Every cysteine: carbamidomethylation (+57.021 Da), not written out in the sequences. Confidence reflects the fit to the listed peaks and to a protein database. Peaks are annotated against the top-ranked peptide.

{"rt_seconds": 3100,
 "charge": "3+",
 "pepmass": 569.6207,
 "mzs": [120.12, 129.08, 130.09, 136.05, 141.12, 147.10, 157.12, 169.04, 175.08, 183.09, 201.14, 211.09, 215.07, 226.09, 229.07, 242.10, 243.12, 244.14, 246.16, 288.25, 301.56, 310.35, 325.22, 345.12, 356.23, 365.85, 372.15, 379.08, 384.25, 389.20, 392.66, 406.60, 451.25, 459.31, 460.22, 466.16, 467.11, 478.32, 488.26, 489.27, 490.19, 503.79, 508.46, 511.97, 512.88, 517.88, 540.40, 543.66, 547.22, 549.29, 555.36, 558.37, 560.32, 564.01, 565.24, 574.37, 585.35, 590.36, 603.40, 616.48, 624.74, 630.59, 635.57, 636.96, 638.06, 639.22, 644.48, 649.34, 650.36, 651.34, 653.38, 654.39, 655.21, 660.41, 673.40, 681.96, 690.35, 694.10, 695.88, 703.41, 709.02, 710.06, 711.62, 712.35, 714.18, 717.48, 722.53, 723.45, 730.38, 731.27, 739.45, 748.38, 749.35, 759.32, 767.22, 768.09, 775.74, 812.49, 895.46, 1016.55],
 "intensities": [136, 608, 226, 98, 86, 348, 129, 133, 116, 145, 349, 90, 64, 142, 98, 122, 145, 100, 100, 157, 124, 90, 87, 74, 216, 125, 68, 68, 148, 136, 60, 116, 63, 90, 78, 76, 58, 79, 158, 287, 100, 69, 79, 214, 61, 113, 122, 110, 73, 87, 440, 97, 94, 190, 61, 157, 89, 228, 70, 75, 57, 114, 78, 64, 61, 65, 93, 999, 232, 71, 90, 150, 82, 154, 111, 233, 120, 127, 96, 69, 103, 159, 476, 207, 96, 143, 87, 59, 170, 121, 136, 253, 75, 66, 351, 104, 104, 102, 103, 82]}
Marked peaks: 147.10 [y_1], 246.16 [y_2], 345.12 [y_3], 459.31 [y_4], 574.37 [y_5], 812.49 [y_7], 1016.55 [y_9], 590.36 [y_10++], 654.39 [y_11++], 157.12 [b_1], 748.38 [b_6], 895.46 [b_7], 624.74 [b_10++], 681.96 [b_11++], 730.38 [b_6-H2O], 372.15 [a_3], 129.08 [a_1 or y_1-H2O], 711.62 [y_6 or y_12++], 120.12 [imm. F], 136.05 [imm. Y], 749.35 [b_6 isotope]
Shortlist:
#1 (carb)-LQDKYGFTHDNVVK, probable, 85%
Molecular formula: C76H115N21O24; Share of listed intensity explained: 26%; Bonds covered: 11 of 13; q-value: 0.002; Neutral mass: 1705.840 Da

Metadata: Organisms in this study: Rhizobium sp. Leaf68 and Sphingomonas sp. Leaf257. The protease here was trypsin. Acquisition details: instrument Orbitrap Fusion, fragmentation HCD. Low-resolution MS/MS; allow 0.5 m/z on fragment masses.